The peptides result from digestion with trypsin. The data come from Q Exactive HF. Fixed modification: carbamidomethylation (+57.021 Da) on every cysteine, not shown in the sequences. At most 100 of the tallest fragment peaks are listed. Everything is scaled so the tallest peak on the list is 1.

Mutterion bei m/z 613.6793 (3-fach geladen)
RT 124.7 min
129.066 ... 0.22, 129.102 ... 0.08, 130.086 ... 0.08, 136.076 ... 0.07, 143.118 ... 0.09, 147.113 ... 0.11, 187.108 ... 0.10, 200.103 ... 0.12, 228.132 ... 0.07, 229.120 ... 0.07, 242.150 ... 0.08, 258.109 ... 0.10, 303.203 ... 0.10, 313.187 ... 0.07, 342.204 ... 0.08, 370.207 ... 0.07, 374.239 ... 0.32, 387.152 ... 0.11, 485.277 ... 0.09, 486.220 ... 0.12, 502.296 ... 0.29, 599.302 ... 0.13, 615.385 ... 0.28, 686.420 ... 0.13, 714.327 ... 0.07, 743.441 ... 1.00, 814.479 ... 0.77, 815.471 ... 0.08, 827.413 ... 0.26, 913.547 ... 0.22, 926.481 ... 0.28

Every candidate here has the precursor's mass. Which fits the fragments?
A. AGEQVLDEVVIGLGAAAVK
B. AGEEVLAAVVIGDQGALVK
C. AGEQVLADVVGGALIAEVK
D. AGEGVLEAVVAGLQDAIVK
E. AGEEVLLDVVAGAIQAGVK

E; AGEEVLLDVVAGAIQAGVK.

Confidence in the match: 99%
Peak annotations: y8 743.44; y9 814.48; y4 374.24; y5 502.30; b9 926.48; y6 615.39; b8 827.41; y10 913.55; b2 129.07; b6 599.30; y7 686.42; b5 486.22; QA internal 200.10; b4 387.15; y1 147.11; y3 303.20; b3 258.11; y5-NH3 485.28; y1-NH3 130.09; EVL internal 342.20; y1-H2O 129.10; IQ internal 242.15; GAIQ internal 370.21; AIQ internal 313.19; EV internal 229.12